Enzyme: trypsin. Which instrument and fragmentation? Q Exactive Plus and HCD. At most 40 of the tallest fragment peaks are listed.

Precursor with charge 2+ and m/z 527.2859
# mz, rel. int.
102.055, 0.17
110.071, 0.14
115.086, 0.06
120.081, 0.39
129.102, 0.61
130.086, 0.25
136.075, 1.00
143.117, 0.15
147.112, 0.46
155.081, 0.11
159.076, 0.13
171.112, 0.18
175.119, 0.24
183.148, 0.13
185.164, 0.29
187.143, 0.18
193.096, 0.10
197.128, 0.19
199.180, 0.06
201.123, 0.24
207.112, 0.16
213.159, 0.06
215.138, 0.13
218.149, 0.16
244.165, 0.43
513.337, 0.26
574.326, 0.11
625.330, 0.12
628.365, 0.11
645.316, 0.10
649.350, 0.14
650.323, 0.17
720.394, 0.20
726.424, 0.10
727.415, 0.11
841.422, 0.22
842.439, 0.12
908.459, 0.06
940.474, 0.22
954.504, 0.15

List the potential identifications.
LGYAEYLPK
How sure: 0.99

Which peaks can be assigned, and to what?
102.055: imm E, 129.102: y1-18, 130.086: y1-17, 136.075: imm Y, 143.117: a2, 147.112: y1, 171.112: b2, 244.165: y2, 649.350: y5, 720.394: y6, 940.474: y8

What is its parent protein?
Methyl-accepting chemotaxis protein (VC_0216, Q9KVD0), residues 169 to 177.

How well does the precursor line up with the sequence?
Calc. m/z 527.2844, error +2.8 ppm.